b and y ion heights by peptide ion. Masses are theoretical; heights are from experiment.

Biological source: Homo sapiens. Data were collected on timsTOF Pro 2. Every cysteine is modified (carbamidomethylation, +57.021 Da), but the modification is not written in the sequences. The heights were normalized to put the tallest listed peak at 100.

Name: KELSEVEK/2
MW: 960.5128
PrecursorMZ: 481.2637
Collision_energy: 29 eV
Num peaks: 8
375.224 100 y3
458.261 99 b4
587.304 47 b5
591.298 50 y5
686.372 61 b6
704.383 82 y6
815.415 71 b7
833.425 97 y7

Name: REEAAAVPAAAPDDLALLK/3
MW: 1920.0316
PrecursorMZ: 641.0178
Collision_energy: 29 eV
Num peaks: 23
260.197 50 y2
364.190 55 b7 2+
412.717 49 b8 2+
442.758 63 y8 2+
444.318 54 y4
483.754 38 b10 2+
519.272 42 b11 2+
557.402 39 y5
597.840 100 y12 2+
625.312 33 b13 2+
628.305 60 b6
682.826 53 b14 2+
727.373 79 b7
787.456 11 y7
884.509 27 y8
887.970 36 b18 2+
895.463 41 b9
955.546 29 y9
966.500 30 b10
1026.583 10 y10
1037.537 16 b11
1097.620 44 y11
1194.673 31 y12

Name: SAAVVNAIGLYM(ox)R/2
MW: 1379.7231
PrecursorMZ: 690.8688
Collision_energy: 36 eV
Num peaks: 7
613.330 100 b7
655.323 57 y5
768.407 36 y6
839.444 14 y7
953.487 53 y8
1052.556 40 y9
1222.661 22 y11

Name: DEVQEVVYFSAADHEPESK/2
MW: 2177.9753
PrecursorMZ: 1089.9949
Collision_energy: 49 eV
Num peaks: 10
460.240 69 y4
589.283 56 y5
601.246 41 b5
700.315 61 b6
799.383 47 b7
962.447 43 b8
983.443 100 y9
1070.475 77 y10
1217.543 38 y11
1380.607 36 y12

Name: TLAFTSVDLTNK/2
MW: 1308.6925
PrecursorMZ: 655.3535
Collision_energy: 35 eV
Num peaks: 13
215.139 71 b2
286.176 45 b3
362.203 49 y3
433.245 26 b4
475.287 41 y4
590.314 20 y5
689.383 40 y6
776.415 46 y7
835.420 26 b8
877.463 85 y8
1024.531 32 y9
1049.551 30 b10
1095.568 100 y10

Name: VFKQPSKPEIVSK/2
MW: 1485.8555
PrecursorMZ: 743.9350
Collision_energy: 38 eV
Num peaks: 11
446.297 47 y4
503.298 100 b4
672.393 38 y6
815.477 59 b7
887.520 53 y8
984.572 56 y9
1112.631 19 y10
1154.657 23 b10
1240.726 99 y11
1253.725 53 b11
1340.757 8 b12

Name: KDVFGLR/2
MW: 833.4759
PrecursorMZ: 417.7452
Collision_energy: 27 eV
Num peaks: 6
244.129 62 b2
345.224 77 y3
490.266 29 b4
492.293 100 y4
591.361 52 y5
706.388 93 y6

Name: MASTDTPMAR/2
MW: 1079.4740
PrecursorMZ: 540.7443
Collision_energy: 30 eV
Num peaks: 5
690.324 51 y6
704.292 37 b7
791.372 100 y7
835.332 44 b8
878.404 65 y8